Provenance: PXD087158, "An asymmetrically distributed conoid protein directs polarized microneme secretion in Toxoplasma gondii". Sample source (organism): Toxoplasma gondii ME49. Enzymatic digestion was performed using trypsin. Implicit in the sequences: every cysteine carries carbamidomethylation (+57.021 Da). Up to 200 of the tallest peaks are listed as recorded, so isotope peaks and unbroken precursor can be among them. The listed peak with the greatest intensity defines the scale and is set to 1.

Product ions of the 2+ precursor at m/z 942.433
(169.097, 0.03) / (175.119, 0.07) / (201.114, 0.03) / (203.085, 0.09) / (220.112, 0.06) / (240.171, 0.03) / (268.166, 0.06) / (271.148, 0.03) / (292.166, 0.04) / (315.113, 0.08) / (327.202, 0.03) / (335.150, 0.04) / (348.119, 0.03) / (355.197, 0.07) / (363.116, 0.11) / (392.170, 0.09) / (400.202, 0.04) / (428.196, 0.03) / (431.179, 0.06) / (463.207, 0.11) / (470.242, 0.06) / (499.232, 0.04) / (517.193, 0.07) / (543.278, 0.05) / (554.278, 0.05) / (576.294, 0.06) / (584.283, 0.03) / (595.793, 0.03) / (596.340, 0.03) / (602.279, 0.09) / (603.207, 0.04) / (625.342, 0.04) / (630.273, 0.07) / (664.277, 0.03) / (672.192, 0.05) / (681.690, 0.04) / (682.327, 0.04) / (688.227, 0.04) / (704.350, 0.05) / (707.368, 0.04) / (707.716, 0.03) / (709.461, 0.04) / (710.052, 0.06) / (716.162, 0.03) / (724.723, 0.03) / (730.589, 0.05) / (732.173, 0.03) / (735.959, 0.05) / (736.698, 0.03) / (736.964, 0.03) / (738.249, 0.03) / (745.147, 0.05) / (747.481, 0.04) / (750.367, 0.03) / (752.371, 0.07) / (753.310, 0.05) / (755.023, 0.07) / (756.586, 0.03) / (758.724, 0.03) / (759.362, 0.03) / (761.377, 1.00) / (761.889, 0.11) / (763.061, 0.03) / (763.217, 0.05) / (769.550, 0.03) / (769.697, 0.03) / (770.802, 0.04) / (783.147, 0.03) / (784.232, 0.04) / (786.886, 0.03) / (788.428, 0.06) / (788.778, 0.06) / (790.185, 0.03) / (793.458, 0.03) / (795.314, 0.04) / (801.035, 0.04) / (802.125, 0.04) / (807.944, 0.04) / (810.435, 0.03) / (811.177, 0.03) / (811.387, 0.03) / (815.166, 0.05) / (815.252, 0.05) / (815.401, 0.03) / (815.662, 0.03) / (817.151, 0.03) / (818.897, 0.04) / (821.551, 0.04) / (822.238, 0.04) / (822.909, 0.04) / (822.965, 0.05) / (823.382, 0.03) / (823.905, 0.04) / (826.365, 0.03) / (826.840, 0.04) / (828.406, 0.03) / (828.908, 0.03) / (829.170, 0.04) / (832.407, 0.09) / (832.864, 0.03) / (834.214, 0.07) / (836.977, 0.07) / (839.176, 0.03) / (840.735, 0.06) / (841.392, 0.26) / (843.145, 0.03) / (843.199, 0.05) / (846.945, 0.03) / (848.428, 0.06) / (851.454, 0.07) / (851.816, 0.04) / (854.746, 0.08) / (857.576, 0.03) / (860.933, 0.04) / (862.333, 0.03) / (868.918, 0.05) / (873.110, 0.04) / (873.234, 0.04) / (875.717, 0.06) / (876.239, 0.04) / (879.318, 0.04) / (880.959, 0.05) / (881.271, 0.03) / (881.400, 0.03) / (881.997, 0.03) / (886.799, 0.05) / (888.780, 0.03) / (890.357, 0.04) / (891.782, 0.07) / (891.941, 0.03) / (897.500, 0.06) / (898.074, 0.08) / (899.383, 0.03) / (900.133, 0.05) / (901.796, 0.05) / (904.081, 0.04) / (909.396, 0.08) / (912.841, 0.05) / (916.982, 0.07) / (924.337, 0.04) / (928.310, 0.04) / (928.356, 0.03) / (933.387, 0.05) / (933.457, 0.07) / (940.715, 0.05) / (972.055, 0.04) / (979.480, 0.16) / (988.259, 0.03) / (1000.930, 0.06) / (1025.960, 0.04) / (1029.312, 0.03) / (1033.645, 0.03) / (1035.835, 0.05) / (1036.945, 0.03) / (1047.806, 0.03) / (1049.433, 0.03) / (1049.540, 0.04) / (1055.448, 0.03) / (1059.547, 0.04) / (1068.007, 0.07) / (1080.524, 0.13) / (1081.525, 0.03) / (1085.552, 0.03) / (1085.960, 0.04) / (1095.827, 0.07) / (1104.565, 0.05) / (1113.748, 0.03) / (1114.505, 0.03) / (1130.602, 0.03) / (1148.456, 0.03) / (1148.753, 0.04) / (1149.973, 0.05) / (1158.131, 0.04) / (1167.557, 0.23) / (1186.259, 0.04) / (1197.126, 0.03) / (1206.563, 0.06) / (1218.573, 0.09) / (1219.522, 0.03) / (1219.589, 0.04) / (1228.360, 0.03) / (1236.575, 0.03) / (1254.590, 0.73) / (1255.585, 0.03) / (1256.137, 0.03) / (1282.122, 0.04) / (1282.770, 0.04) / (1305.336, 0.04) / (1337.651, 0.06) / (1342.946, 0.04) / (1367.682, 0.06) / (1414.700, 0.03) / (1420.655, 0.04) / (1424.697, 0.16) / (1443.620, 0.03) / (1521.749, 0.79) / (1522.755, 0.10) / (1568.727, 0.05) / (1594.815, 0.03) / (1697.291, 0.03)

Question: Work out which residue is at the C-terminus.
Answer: That is arginine (R).

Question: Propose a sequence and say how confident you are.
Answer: AMCPGISSTFQQLAGCR - 99%

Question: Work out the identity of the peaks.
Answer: 175.119: y1+; 203.085: b2+; 268.166: internal PGI; 315.113: internal CPG; 335.150: y2+; 355.197: internal PGIS; 363.116: b3+; 392.170: y3+; 428.196: internal CPGI; 463.207: y4+; 517.193: b5+; 543.278: internal PGISST; 576.294: y5+; 584.283: y10++; 602.279: a6+; 630.273: b6+; 704.350: y6+; 752.371: y14-H2O++; 761.377: y14++; 832.407: y7+; 841.392: y15++; 979.480: y8+; 1080.524: y9+; 1081.525: y9+ isotope; 1167.557: y10+; 1236.575: y11-H2O+; 1254.590: y11+; 1255.585: y11+ isotope; 1367.682: y12+; 1424.697: y13+; 1521.749: y14+; 1522.755: y14+ isotope

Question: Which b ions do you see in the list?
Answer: b2, b3, b5 and b6.

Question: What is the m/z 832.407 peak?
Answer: The peak at m/z 832.407 is the ion y7+, which here means the last 7 residues (QQLAGCR), charge 1+.